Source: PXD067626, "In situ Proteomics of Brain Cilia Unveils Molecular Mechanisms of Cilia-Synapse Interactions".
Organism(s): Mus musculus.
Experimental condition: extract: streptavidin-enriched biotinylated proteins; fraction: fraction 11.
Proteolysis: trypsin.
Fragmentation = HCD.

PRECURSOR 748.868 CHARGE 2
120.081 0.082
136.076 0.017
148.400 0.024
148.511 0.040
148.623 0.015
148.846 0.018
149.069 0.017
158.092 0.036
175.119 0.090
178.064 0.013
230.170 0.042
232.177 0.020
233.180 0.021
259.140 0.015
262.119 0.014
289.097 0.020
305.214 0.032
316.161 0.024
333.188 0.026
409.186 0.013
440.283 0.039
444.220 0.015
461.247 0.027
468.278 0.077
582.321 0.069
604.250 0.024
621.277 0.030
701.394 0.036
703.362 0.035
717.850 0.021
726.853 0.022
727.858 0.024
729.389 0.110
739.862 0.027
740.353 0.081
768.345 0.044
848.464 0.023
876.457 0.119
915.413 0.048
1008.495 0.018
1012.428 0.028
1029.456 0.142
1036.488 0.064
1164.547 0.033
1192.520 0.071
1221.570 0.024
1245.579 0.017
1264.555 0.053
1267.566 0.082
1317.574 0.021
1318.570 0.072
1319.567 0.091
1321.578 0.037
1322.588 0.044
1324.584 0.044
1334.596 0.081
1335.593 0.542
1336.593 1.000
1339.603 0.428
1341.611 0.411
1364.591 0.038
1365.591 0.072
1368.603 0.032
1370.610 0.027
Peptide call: (+304.21)-YNFFC(+57.02)QGTR
Chance of being right: 99%
Runners-up: none found
Monoisotopic mass: 1495.7203 Da; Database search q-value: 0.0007; Taxon: Mus musculus; Residues the ladder does not order: none
Peak annotations:
ion	m/z
Imm-F	120.081
Imm-Y	136.076
y1-NH3	158.092
y1	175.119
y2-NH3	259.140
cleaved tag	305.214
y3-NH3	316.161
y3	333.188
NFF internal	409.186
a1	440.283
y4-NH3	444.220
y4	461.247
b1	468.278
b2	582.321
y5-NH3	604.250
y5	621.277
a3	701.394
b3	729.389
prec-H2O^2	739.862
prec-NH3^2	740.353
y6	768.345
a4	848.464
b4	876.457
y7	915.413
a5	1008.495
y8-NH3	1012.428
y8	1029.456
b5	1036.488
b6	1164.547
b7	1221.570